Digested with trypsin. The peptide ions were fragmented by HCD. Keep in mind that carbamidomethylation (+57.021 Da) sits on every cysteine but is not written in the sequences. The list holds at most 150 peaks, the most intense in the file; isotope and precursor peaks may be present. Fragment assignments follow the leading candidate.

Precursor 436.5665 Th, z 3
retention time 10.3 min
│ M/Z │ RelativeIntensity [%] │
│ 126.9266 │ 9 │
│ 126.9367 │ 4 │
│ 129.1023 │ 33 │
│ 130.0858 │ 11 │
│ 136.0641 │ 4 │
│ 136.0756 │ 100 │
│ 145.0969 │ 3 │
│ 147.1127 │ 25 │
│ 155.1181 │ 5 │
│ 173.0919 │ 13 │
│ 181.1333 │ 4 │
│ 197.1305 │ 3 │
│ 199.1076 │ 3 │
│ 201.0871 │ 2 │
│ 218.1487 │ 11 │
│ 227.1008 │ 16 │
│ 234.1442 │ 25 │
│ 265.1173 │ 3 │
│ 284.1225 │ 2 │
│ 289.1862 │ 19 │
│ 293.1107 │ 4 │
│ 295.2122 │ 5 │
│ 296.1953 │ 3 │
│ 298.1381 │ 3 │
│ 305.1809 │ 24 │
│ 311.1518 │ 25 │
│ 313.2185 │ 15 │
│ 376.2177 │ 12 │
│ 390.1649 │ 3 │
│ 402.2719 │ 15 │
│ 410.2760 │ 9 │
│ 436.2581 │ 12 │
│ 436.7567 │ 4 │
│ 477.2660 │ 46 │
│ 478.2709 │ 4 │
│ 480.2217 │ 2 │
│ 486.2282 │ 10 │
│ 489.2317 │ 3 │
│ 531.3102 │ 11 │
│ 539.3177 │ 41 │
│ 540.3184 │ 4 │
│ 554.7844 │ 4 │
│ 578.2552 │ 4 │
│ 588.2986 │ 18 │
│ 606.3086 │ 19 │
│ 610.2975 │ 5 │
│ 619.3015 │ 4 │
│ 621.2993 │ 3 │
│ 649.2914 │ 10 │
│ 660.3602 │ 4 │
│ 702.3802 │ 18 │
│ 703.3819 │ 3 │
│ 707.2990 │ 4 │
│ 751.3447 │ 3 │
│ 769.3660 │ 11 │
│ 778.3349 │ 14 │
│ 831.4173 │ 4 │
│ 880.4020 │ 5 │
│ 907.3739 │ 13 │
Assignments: 129.1023 = y1-H2O | 130.0858 = y1-NH3 | 136.0756 = Y immonium | 145.0969 = TA-CO internal | 147.1127 = y1 | 173.0919 = TA internal | 197.1305 = b4-NH3++ | 199.1076 = PE-CO internal | 227.1008 = PE internal | 234.1442 = y2 | 265.1173 = EY-CO internal | 293.1107 = EY internal | 295.2122 = b3-H2O | 296.1953 = b3-NH3 | 298.1381 = APE internal | 305.1809 = y3 | 376.2177 = y4 | 390.1649 = PEY internal | 410.2760 = b4 | 477.2660 = y5 | 478.2709 = y5 iso1 | 489.2317 = y9-H2O++ | 539.3177 = b5 | 540.3184 = b5 iso1 | 588.2986 = y6-H2O | 606.3086 = y6 | 702.3802 = b6 | 703.3819 = b6 iso1 | 769.3660 = y7 | 831.4173 = b7 | 880.4020 = y8-H2O
Top candidate: KLAPEYETAASK
Est. probability: 99%
Modified residues: none; Chemical formula: C58H94N14O20; Monoisotopic mass: 1306.6769 Da; Cleavages seen: 8 of 11; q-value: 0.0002; Measured neutral mass: 1306.678 Da
Probable co-eluting peptide: AEREYEEIAAK, charge 3, m/z 436.89; its peaks: 201.0871 = b2 | 218.1487 = y2 | 289.1862 = y3 | 402.2719 = y4 | 486.2282 = b4 | 531.3102 = y5 | 649.2914 = b5 | 778.3349 = b6 | 907.3739 = b7